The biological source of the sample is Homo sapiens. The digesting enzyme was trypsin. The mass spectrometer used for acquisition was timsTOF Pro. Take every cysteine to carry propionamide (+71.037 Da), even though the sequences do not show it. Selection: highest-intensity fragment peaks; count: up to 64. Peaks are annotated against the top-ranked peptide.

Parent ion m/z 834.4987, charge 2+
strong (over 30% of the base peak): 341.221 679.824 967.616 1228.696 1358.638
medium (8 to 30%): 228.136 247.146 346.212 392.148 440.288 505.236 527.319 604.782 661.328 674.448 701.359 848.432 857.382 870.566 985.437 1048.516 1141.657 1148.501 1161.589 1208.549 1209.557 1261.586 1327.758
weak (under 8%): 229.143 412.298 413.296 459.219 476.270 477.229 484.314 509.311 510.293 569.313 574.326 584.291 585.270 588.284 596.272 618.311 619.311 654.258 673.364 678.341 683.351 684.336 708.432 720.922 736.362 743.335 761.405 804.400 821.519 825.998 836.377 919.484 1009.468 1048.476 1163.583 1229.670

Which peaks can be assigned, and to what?
674.448 = y6 | 870.566 = y8 | 967.616 = y9 | 484.314 = y9++ | 1141.657 = y10 | 1228.696 = y11 | 1327.758 = y12 | 720.922 = y13++ | 228.136 = b2 | 341.221 = b3 | 440.288 = b4 | 527.319 = b5 | 701.359 = b6 | 509.311 = b5-H2O | 510.293 = b5-NH3 | 683.351 = b6-H2O | 684.336 = b6-NH3

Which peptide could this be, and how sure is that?
  LNIVSCPPVTTVLIK	very strong, 99%
Another precursor seems to contribute: FDEILEASDGIMVAR, 2+, precursor 833.42. Ions: 392.148 = b3 | 618.311 = b5 | 848.432 = y8 | 1048.516 = y10 | 1161.589 = y11